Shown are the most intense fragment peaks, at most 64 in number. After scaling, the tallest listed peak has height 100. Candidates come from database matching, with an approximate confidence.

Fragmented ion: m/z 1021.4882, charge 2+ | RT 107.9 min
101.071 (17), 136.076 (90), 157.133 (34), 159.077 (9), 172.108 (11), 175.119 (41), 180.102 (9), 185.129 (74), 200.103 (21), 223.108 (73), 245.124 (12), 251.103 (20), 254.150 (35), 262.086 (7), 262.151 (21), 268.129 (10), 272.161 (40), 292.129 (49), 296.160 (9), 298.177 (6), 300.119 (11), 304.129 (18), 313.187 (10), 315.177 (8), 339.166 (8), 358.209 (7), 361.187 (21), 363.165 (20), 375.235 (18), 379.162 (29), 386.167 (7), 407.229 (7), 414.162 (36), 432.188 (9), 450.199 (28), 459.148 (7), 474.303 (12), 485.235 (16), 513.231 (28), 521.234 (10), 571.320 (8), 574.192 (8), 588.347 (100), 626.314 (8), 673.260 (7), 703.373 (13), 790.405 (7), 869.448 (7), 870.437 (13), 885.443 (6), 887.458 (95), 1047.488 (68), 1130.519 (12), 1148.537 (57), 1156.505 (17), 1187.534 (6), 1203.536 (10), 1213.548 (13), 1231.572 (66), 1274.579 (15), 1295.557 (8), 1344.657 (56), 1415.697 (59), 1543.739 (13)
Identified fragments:
mz,ion
101.071,immonium Q
136.076,immonium Y
157.133,a2
159.077,int. AS
172.108,int. QA-CO
175.119,y1
185.129,b2
200.103,int. QA
223.108,int. SY-CO
245.124,y2-NH3
251.103,int. SY
254.150,b3-H2O
262.086,int. TC[Carbamidomethyl]
262.151,y2
272.161,b3
292.129,int. YQ
300.119,int. PSD
313.187,int. QAL
358.209,y3-NH3
363.165,int. YQA
375.235,y3
379.162,int. SYQ
414.162,int. PSDN
450.199,int. ASYQ
474.303,y4
513.231,int. PSDNV
571.320,y5-NH3
588.347,y5
626.314,int. PSDNVL
703.373,y6
790.405,y7
869.448,y8-H2O
870.437,y8-NH3
887.458,y8
1047.488,y9
1130.519,y10-H2O
1148.537,y10
1231.572,y11-CH4SO
1344.657,y12-CH4SO
1415.697,y13-CH4SO
Possible identities:
- IASYQALM[Oxidation]TC[Carbamidomethyl]PSDNVLSR: 99%
Mods: oxidation on M8 and carbamidomethylation on C10; Precursor error: +0.5 ppm; Explained intensity: 84%; Backbone bonds with an ion: 12 of 17; Order not fixed by the main ion series: I1-A2, Y4-M8

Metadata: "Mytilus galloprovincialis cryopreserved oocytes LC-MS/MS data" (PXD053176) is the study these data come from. The sample was sourced from Mytilus galloprovincialis. The enzyme used for digestion was trypsin. The experiment used LTQ Orbitrap Elite as its mass spectrometer.